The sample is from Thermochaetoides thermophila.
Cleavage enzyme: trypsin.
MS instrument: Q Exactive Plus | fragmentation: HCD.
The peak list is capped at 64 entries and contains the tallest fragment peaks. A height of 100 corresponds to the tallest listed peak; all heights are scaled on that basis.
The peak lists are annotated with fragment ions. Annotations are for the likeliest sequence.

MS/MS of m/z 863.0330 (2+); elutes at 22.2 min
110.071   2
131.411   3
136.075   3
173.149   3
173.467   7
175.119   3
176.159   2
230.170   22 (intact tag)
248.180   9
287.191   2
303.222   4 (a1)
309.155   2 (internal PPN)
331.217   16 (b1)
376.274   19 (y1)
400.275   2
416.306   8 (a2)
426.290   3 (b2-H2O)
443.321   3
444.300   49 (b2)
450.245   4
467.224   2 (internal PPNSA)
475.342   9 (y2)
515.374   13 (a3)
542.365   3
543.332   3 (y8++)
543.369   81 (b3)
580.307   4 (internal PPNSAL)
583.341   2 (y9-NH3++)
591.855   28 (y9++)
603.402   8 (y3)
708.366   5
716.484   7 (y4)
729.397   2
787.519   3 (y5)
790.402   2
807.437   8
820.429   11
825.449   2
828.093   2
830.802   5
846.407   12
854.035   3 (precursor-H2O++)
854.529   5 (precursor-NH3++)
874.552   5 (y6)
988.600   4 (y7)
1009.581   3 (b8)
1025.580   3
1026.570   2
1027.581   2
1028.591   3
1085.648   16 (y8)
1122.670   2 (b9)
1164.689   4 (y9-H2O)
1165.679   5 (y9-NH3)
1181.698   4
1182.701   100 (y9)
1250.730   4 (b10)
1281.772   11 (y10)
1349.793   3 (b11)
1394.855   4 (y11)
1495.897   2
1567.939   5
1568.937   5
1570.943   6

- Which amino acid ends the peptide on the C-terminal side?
  Residue: lysine (K).

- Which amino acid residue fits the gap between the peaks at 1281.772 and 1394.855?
  Delta = 113.083; match: leucine or isoleucine (L/I) (residue mass 113.084).

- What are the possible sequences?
  [TMT6plex]-TIVPPNSALQVK[TMT6plex]
Match confidence: 99%
Competing matches: n/a